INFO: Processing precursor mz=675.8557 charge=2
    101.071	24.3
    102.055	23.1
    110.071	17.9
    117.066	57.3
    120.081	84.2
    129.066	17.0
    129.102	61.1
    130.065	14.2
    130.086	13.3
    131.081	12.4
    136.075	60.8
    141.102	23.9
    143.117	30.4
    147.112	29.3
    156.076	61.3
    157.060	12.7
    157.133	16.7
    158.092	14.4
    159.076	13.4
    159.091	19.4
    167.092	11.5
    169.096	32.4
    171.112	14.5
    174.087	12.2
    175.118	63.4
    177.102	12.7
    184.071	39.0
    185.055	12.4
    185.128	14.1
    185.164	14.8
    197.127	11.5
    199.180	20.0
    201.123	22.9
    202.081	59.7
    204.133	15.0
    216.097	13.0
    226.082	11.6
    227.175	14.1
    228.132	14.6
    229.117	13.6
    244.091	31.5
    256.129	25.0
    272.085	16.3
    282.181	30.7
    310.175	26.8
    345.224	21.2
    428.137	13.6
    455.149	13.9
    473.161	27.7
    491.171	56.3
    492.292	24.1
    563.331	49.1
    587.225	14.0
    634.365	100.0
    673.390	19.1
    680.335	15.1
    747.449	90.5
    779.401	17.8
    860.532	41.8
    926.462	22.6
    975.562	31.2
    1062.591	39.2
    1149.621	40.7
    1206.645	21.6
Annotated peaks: 117.07 [a1], 120.08 [immonium F], 143.12 [internal-GI-CO], 157.13 [internal-LA-CO], 158.09 [y1-NH3], 171.11 [internal-GI], 174.09 [a2], 175.12 [y1], 184.07 [b2-H2O], 185.13 [internal-LA], 199.18 [internal-LL-CO], 201.12 [internal-DL-CO], 202.08 [b2], 227.18 [internal-LL], 229.12 [internal-DL], 345.22 [y3], 473.16 [b5-H2O], 491.17 [b5], 492.29 [y4], 563.33 [y5], 634.37 [y6], 747.45 [y7], 860.53 [y8], 975.56 [y9], 1062.59 [y10], 1149.62 [y11], 1206.65 [y12]
Top candidate: [Carbamidomethyl]-SGSSDLLAAFGIR
Estimated confidence: fairly confident, 85%
Formula: C58H95N17O20
Monoisotopic mass: 1349.6939 Da
Precursor mass error: +2.2 ppm
Backbone bonds with an ion: 11 of 12
Order not fixed by the main ion series: G11-I12

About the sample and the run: Cleavage enzyme: trypsin. Spectra were recorded on Q Exactive HF using HCD fragmentation.